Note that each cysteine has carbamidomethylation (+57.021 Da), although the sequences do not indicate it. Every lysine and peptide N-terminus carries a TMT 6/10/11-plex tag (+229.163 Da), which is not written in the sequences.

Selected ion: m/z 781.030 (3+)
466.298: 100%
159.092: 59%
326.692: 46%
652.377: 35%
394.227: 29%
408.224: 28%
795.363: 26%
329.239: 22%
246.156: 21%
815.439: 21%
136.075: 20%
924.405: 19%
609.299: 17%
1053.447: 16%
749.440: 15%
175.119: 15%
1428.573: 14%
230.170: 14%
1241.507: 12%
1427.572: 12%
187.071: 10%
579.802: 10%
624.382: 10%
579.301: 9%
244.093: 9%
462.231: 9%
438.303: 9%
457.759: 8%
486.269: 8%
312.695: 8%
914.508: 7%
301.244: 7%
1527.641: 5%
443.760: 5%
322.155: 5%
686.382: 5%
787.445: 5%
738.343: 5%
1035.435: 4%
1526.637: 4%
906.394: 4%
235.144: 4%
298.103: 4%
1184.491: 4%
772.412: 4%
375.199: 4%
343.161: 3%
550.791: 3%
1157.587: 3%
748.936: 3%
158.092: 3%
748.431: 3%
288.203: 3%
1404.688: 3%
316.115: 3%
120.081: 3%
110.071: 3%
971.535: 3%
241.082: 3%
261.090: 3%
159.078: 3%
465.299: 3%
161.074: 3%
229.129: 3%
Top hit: VHWYVGEGMEEGEFSEAR
Confidence: high
Mods: only the fixed ones | Monoisotopic mass: 2340.0684 Da | Bonds covered: 17 of 17 | Order not shown by the fragments: none
Ions assigned: immonium H at 110.071, immonium F at 120.081, immonium Y at 136.075, y1-17 at 158.092, internal GE-28 at 159.078, immonium W at 159.092, y1 at 175.119, internal GE at 187.071, y2-17 at 229.129, cleaved tag at 230.170, internal GEG at 244.093, y2 at 246.156, internal ME at 261.090, internal EEG-18 at 298.103, a1 at 301.244, internal EEG at 316.115, b3^2 at 326.692, b1 at 329.239, internal VGEG at 343.161, y3 at 375.199, b4^2 at 408.224, a2 at 438.303, b5^2 at 457.759, y4 at 462.231, b2 at 466.298, b6^2 at 486.269, b7^2 at 550.791, b8^2 at 579.301, b8^2 isotope at 579.802, y5 at 609.299, a3 at 624.382, b3 at 652.377, y6 at 738.343, a4 at 787.445, y7 at 795.363, b4 at 815.439, y8-18 at 906.394, b5 at 914.508, y8 at 924.405, b6 at 971.535, y9-18 at 1035.435, y9 at 1053.447, b8 at 1157.587, y10 at 1184.491, y11 at 1241.507, y13 at 1427.572, y13 isotope at 1428.573, y14 at 1526.637, y14 isotope at 1527.641

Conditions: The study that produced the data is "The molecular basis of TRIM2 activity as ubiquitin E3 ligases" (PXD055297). Species in the dataset: Homo sapiens and Mus musculus. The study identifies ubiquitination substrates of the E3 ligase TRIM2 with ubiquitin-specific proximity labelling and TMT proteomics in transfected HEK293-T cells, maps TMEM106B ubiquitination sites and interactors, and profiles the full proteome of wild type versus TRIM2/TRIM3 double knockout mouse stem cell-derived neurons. Sample conditions: method: TMT isobaric labelling, high pH reversed-phase fractionation, nanoLC-MS/MS DDA; fraction: fraction 10. Cleavage enzyme: trypsin. Fragment ions were generated by HCD.